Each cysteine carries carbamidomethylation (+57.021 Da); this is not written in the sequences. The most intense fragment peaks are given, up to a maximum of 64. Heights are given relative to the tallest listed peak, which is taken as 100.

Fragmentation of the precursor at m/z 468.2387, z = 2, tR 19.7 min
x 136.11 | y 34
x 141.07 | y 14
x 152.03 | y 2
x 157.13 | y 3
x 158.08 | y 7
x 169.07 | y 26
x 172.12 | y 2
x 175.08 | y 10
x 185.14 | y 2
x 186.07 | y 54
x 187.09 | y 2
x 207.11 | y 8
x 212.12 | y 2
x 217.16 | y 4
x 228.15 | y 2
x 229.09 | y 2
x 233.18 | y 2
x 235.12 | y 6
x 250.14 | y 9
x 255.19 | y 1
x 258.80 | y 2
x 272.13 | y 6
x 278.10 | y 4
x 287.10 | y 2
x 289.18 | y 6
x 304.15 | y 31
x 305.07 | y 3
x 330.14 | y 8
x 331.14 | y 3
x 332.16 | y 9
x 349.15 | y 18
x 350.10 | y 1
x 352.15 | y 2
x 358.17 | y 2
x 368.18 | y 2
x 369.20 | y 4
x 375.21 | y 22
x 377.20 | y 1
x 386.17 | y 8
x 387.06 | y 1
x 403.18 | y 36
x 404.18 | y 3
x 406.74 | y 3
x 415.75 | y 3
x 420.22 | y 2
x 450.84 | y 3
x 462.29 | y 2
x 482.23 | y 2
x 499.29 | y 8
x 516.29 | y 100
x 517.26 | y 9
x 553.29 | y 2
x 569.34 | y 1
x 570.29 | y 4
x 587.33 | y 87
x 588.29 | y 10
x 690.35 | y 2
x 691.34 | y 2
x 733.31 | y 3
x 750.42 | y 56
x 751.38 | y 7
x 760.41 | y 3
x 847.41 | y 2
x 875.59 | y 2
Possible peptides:
  ANYALNNR, probability 99%
Share of listed intensity explained: 74%
Bond coverage: 6 of 7
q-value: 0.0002
Protein match: OmpA family protein (N4G62_03365, A0ABU5LM94)
Residues: 150-157
Observed mass: 934.463 Da
Peak assignments:
136.11	Y immonium
157.13	y1-H2O
169.07	b2-NH3
175.08	y1
186.07	b2
272.13	y2-NH3
289.18	y2
332.16	b3-NH3
349.15	b3
350.10	b3 13C
386.17	y3-NH3
387.06	y3-NH3 13C
403.18	y3
404.18	y3 13C
420.22	b4
499.29	y4-NH3
516.29	y4
517.26	y4 13C
570.29	y5-NH3
587.33	y5
588.29	y5 13C
750.42	y6
751.38	y6 13C

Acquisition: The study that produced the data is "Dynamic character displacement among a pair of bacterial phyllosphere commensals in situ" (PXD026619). Organisms in this study: Rhizobium sp. Leaf68 and Sphingomonas sp. Leaf257. Enzymatic digestion was performed using trypsin. Recorded with HCD fragmentation (instrument: Orbitrap Fusion). Fragment tolerance: 0.5 m/z.